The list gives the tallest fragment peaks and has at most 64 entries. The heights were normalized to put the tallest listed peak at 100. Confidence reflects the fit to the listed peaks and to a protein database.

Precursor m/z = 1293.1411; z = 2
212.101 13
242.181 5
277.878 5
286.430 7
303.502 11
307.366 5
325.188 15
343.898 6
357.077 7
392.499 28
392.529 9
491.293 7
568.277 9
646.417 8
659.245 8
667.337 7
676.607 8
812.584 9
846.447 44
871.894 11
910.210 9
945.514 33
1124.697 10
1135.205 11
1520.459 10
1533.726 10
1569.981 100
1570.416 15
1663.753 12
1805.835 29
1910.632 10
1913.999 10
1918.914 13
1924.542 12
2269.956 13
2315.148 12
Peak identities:
ion	m/z
y7	846.447
y8	945.514
y17	1805.835
internal PNL	325.188
y18	1918.914
y15	1663.753
b5	568.277
b6	667.337
Putative peptide: NEPNLVLAAMDATANDVPSPYQVR
How sure: 90%
Modifications: none
Molecular formula: C111H177N31O38S
Theoretical neutral mass: 2584.2592 Da
Backbone bonds with an ion: 6 of 23
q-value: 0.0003
Precursor neutral mass: 2584.268 Da

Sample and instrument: The sample was prepared from Schistosoma mansoni. Recorded for this sample: material: esophageal fragment; time: adult, 45 days after mouse infection. Digestion was done with trypsin.